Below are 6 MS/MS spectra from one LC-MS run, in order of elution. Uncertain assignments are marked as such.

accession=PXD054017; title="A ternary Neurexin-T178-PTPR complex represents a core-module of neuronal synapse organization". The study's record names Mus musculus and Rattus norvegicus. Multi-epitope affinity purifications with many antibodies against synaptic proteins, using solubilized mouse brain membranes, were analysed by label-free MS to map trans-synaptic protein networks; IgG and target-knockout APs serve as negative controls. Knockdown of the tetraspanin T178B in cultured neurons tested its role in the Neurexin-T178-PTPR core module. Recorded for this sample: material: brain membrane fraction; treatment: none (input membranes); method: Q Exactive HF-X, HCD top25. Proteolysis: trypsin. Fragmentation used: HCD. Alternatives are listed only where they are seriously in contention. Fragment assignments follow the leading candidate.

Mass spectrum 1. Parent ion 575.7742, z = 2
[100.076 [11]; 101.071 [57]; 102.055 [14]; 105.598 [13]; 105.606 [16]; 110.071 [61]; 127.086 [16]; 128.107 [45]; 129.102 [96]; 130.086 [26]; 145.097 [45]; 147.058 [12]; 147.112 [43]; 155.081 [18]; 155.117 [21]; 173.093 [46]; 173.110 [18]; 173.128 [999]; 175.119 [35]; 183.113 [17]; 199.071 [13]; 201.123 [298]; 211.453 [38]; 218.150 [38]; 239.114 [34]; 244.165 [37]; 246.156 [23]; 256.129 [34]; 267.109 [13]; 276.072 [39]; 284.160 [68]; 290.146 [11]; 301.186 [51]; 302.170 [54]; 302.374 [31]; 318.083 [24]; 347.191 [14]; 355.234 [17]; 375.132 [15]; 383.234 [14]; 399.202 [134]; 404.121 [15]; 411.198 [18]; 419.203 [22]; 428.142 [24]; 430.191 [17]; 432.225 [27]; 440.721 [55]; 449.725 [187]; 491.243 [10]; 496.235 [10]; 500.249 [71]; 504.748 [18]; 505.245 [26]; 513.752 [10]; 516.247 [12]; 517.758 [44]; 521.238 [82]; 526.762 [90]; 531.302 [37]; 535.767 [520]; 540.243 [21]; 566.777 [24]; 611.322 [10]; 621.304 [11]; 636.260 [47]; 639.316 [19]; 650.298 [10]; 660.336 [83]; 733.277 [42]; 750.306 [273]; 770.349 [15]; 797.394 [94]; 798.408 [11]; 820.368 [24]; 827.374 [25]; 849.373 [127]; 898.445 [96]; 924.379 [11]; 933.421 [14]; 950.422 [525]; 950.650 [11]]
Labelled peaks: 102.055: Imm-E | 129.102: y1-18 | 130.086: y1-17 | 147.112: y1 | 173.128: a2 | 183.113: b2-18 | 201.123: b2 | 218.150: y2 | 284.160: b3-18 | 302.170: b3 | 347.191: y3 | 375.132: C(+71.04)EA internal | 404.121: NDC(+71.04) internal | 430.191: TVND internal | 516.247: y9-18^2 | 521.238: y4 | 636.260: y5 | 733.277: y6-17 | 750.306: y6 | 849.373: y7 | 950.422: y8
First choice: TVTVNDC(+71.04)EAK
Confidence: 0.90
Alternatives: -
Matched intensity: 52% | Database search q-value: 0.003 | Source protein: Sodium- and chloride-dependent GABA transporter 3 (Slc6a11, P31650) | Protein positions: 601-610 | Stretches of unproven order: T1-V2

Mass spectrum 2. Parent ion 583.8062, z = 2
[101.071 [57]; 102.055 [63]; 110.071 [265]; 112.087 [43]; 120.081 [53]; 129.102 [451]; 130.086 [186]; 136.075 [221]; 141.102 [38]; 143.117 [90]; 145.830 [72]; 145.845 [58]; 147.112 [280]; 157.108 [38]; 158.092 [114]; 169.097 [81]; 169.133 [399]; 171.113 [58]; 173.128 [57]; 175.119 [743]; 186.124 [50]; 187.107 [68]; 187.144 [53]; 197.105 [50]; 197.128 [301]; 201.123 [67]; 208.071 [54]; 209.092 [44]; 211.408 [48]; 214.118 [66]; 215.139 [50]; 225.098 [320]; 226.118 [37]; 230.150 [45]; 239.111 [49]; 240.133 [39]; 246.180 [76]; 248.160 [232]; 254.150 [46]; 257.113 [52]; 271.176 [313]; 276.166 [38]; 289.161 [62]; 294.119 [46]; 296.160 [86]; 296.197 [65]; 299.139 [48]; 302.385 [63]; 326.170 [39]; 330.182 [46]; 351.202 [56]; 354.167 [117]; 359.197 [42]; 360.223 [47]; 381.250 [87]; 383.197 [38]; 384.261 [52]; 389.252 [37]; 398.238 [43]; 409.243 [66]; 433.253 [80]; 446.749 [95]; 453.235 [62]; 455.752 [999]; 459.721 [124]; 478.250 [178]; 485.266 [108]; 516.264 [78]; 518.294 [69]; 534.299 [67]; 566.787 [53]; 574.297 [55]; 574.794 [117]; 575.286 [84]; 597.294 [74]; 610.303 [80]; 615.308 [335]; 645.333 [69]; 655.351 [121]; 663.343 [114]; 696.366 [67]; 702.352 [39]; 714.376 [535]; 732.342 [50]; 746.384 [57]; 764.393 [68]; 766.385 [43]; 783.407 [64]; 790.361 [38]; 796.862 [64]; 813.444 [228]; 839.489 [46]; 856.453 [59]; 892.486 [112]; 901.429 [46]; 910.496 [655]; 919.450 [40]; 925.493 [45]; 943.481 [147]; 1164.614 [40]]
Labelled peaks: 102.055: Imm-E | 110.071: Imm-H | 129.102: y1-18 | 130.086: y1-17 | 147.112: y1 | 169.133: VP-28 internal | 197.128: VP internal | 230.150: y2-18 | 239.111: HT internal | 248.160: y2 | 257.113: b2 | 296.197: VPV internal | 326.170: a3 | 354.167: b3 | 359.197: y3-18 | 433.253: PVVH internal | 446.749: y8-18^2 | 453.235: b4 | 455.752: y8^2 | 478.250: y4 | 534.299: PVVHT internal | 574.794: precursor-18^2 | 575.286: precursor-17^2 | 597.294: y5-18 | 615.308: y5 | 663.343: PVVHTE internal | 696.366: y6-18 | 714.376: y6 | 813.444: y7 | 892.486: y8-18 | 910.496: y8 | 919.450: b8
First choice: (+27.99)-EVPVVHTETK
Confidence: 0.85
Alternatives: anything else - 0.15
Matched intensity: 54% | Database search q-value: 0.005 | Stretches of unproven order: E1-V2, T7-E8

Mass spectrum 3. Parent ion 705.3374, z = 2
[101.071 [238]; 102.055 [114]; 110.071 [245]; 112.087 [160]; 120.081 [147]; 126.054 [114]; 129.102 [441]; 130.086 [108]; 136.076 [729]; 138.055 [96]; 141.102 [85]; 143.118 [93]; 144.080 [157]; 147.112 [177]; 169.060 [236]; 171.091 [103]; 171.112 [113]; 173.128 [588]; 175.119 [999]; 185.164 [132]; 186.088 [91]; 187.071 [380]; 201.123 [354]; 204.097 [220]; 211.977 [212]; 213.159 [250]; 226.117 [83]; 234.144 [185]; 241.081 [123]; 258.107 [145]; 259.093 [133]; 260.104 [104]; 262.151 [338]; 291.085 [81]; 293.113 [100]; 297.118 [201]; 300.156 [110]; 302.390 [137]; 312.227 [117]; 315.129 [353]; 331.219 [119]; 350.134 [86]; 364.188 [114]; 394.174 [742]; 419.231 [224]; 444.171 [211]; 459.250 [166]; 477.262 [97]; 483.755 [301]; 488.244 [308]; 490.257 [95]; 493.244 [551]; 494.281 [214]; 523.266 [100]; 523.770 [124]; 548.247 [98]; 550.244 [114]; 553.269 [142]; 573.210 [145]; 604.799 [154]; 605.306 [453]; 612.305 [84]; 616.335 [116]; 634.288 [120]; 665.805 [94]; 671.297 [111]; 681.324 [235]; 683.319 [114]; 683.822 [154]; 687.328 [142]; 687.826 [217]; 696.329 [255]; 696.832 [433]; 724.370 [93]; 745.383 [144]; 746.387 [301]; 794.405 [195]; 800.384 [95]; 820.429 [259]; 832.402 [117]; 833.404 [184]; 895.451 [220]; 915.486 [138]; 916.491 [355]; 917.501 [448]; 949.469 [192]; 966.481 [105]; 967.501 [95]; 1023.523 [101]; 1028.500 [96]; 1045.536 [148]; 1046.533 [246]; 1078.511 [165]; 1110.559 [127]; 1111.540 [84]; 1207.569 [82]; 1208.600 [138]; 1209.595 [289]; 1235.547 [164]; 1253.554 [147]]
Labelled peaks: 101.071: Imm-Q | 102.055: Imm-E | 112.087: Imm-R-17 | 136.076: Imm-Y | 169.060: b2-18 | 175.119: y1 | 187.071: b2 | 297.118: b3-18 | 315.129: b3 | 331.219: y2 | 419.231: y6^2 | 444.171: b4 | 477.262: y3-17 | 483.755: y7^2 | 494.281: y3 | 573.210: b5 | 605.306: y4-18 | 612.305: y9^2 | 696.329: precursor-18^2 | 724.370: y5 | 820.429: y6-17 | 949.469: y7-17 | 1078.511: y8-17 | 1207.569: a10 | 1235.547: b10
First choice: (+27.99)-SAQEEITEYRR
Confidence: 0.80
Alternatives: S(+27.99)AQEEITEYRR - 0.10
The site of the modification is ambiguous.

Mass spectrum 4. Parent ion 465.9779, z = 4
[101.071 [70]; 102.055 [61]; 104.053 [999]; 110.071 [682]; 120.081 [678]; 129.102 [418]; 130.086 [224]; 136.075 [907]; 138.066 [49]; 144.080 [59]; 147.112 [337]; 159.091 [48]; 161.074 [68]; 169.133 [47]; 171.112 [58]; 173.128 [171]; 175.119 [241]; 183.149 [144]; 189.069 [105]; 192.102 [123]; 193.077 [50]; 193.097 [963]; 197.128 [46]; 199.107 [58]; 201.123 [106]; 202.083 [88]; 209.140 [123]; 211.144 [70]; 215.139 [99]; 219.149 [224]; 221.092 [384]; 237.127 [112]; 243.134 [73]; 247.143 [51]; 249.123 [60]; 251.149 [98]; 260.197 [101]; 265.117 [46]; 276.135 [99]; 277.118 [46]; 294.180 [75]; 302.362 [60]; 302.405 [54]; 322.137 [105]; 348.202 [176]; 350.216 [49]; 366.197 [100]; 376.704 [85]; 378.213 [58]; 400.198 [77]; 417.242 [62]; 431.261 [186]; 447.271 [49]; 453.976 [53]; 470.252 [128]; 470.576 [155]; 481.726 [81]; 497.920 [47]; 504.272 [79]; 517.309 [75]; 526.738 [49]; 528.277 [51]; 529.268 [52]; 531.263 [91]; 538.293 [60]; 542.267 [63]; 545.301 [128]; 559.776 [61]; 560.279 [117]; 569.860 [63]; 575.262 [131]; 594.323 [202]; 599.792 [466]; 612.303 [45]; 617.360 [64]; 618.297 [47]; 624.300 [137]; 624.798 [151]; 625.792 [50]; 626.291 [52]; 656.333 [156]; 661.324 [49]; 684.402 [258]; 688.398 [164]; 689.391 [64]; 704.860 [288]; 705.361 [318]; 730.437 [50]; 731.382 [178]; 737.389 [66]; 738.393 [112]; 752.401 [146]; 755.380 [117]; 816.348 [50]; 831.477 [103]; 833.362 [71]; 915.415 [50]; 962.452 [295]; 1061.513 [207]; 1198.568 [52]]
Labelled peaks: 104.053: Imm-M | 110.071: Imm-H | 129.102: y1-18 | 130.086: y1-17 | 136.075: Imm-Y | 147.112: y1 | 161.074: a2 | 171.112: TP-28 internal | 183.149: PL-28 internal | 189.069: b2 | 193.097: GY-28 internal | 199.107: TP internal | 211.144: PL internal | 221.092: GY internal | 237.127: YT-28 internal | 251.149: LH internal | 260.197: y2 | 265.117: YT internal | 322.137: GYT internal | 348.202: PLH internal | 350.216: LHV internal | 366.197: y6^2 | 400.198: y10^3 | 431.261: y4 | 447.271: PLHV internal | 481.726: y8^2 | 531.263: y9^2 | 594.323: y5 | 599.792: y10^2 | 656.333: y11^2 | 704.860: y12^2 | 705.361: y12^2 13C | 731.382: y6 | 755.380: y13^2 | 962.452: y8 | 1061.513: y9 | 1198.568: y10
First choice: MGYTPLHVGC(+71.04)HYGNIK
Confidence: 0.75
Alternatives: anything else - 0.25

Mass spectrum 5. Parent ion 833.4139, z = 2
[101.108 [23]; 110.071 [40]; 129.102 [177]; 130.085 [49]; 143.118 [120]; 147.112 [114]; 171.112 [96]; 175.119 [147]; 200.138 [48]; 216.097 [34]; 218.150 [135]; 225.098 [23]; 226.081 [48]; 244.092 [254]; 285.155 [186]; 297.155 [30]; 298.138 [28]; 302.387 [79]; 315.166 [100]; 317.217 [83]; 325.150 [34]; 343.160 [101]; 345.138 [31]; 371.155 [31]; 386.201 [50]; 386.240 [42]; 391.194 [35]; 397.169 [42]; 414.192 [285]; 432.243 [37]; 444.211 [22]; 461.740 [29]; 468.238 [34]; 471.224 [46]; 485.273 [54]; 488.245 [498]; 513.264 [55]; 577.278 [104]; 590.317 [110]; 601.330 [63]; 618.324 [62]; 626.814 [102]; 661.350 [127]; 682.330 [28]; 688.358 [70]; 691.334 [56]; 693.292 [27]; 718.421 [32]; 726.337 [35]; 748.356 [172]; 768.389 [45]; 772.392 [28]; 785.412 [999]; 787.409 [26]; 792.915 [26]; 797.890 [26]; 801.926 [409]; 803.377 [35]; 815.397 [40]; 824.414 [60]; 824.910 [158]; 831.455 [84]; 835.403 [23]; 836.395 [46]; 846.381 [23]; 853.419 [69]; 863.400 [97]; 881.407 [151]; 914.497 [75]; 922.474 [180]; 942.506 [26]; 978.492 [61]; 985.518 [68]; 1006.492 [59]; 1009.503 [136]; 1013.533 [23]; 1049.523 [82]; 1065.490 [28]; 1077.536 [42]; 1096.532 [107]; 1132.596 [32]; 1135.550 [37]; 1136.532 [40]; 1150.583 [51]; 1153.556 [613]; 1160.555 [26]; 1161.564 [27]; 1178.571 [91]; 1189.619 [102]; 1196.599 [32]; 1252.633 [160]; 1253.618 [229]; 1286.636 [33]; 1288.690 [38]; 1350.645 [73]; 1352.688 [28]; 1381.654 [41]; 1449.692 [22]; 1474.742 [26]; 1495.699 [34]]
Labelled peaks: 110.071: Imm-H | 143.118: a2 | 171.112: b2 | 175.119: y1 | 216.097: NE-28 internal | 225.098: SH internal | 226.081: NE-18 internal | 244.092: NE internal | 285.155: b3 | 325.150: VNE-18 internal | 343.160: VNE internal | 386.201: a4 | 391.194: y3 | 397.169: b4-17 | 414.192: b4 | 461.740: y8^2 | 471.224: y4-17 | 485.273: a5 | 488.245: y4 | 513.264: b5 | 577.278: y11^2 | 601.330: y5 | 626.814: y12^2 | 682.330: y13-18^2 | 688.358: y6 | 691.334: y13^2 | 726.337: b8-18 | 748.356: y14^2 | 768.389: y7-17 | 785.412: y7 | 797.890: y15^2 | 824.414: precursor-18^2 | 853.419: a9 | 863.400: b9-18 | 881.407: b9 | 922.474: y8 | 1009.503: y9 | 1065.490: b11 | 1096.532: y10 | 1135.550: y11-18 | 1136.532: y11-17 | 1150.583: a12 | 1153.556: y11 | 1160.555: b12-18 | 1161.564: b12-17 | 1178.571: b12 | 1252.633: y12 | 1253.618: y12 13C | 1381.654: y13 | 1495.699: y14
First choice: AVNEVGSSHPSLPSER
Confidence: 0.99
Alternatives: -
Matched intensity: 66% | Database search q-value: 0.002 | Stretches of unproven order: S14-E15

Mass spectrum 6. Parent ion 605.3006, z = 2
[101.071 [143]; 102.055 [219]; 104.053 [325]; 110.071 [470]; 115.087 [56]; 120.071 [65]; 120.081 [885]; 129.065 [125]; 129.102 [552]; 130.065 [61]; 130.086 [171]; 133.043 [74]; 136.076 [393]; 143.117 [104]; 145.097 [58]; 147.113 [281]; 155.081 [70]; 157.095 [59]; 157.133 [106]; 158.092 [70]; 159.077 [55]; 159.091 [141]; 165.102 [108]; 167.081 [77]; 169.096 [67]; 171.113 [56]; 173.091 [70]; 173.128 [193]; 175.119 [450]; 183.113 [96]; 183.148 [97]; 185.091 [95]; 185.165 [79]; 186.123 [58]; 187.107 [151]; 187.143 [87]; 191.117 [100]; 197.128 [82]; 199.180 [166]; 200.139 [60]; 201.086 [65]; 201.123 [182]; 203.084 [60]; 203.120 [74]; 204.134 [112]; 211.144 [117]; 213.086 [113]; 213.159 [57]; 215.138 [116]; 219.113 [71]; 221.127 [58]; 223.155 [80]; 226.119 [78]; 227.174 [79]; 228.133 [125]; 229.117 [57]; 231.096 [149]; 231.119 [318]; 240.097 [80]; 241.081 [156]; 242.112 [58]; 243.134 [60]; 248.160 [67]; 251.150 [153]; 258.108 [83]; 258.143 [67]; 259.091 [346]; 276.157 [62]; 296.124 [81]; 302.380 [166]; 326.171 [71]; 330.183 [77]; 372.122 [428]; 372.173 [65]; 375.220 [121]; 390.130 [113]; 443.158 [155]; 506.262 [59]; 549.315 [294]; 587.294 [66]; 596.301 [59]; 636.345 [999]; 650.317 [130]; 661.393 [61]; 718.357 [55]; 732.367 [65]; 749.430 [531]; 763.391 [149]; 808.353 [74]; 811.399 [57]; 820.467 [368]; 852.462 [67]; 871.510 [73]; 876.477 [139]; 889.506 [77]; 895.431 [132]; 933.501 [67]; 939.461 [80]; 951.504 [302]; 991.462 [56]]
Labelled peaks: 102.055: a1 | 104.053: Imm-M | 120.081: Imm-F | 158.092: y1-17 | 173.128: IS-28 internal | 175.119: y1 | 183.113: IS-18 internal | 201.123: IS internal | 203.084: MA internal | 231.096: a2 | 241.081: b2-18 | 258.143: ISG internal | 259.091: b2 | 372.122: b3-18 | 375.220: y7^2 | 390.130: b3 | 443.158: b4-18 | 549.315: y5 | 596.301: precursor-18^2 | 636.345: y6 | 749.430: y7 | 820.467: y8 | 933.501: y9-18 | 951.504: y9
First choice: EQ(+0.98)MAISGGFIR
Confidence: 0.98
Alternatives: -
Matched intensity: 45% | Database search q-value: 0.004 | Stretches of unproven order: E1-Q2, G7-I10